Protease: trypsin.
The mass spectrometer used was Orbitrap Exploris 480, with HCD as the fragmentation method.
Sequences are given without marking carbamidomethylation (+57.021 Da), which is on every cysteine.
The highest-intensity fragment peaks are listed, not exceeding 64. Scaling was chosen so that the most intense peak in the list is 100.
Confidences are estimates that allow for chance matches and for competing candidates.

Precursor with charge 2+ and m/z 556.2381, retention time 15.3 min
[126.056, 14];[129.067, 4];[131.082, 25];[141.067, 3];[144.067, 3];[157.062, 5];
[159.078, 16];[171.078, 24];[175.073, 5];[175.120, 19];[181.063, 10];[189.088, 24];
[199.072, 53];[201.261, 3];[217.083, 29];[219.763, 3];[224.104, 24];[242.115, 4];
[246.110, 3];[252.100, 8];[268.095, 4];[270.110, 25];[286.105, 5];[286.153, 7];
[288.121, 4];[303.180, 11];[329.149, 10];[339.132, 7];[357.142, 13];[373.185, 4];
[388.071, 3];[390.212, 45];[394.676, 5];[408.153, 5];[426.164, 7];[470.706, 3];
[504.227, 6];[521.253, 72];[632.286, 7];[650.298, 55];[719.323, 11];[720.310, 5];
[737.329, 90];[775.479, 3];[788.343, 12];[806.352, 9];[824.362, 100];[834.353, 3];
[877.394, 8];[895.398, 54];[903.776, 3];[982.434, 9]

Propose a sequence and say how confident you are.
{"ESASSEMSQR": "99%"}

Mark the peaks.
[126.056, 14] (unknown);[129.067, 4] (unknown);[131.082, 25] (SA-CO internal);[141.067, 3] (SA-H2O internal);[144.067, 3] (unknown);[157.062, 5] (SS-H2O internal);
[159.078, 16] (SA internal);[171.078, 24] (unknown);[175.073, 5] (SS internal);[175.120, 19] (y(1));[181.063, 10] (unknown);[189.088, 24] (a(2));
[199.072, 53] (b(2)-H2O);[201.261, 3] (unknown);[217.083, 29] (b(2));[219.763, 3] (unknown);[224.104, 24] (unknown);[242.115, 4] (unknown);
[246.110, 3] (SAS internal);[252.100, 8] (unknown);[268.095, 4] (unknown);[270.110, 25] (b(3)-H2O);[286.105, 5] (unknown);[286.153, 7] (y(2)-NH3);
[288.121, 4] (b(3));[303.180, 11] (y(2));[329.149, 10] (unknown);[339.132, 7] (unknown);[357.142, 13] (b(4)-H2O);[373.185, 4] (y(3)-NH3);
[388.071, 3] (unknown);[390.212, 45] (y(3));[394.676, 5] (unknown);[408.153, 5] (unknown);[426.164, 7] (unknown);[470.706, 3] (unknown);
[504.227, 6] (y(4)-NH3);[521.253, 72] (y(4));[632.286, 7] (y(5)-H2O);[650.298, 55] (y(5));[719.323, 11] (y(6)-H2O);[720.310, 5] (y(6)-NH3);
[737.329, 90] (y(6));[775.479, 3] (unknown);[788.343, 12] (unknown);[806.352, 9] (y(7)-H2O);[824.362, 100] (y(7));[834.353, 3] (unknown);
[877.394, 8] (y(8)-H2O);[895.398, 54] (y(8));[903.776, 3] (unknown);[982.434, 9] (y(9))

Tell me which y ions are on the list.
y1, y2, y3, y4, y5, y6, y7, y8 and y9.

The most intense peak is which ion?
Ion: y(7). m/z: 824.362. Corresponds to the last 7 residues (SSEMSQR), charge 1+.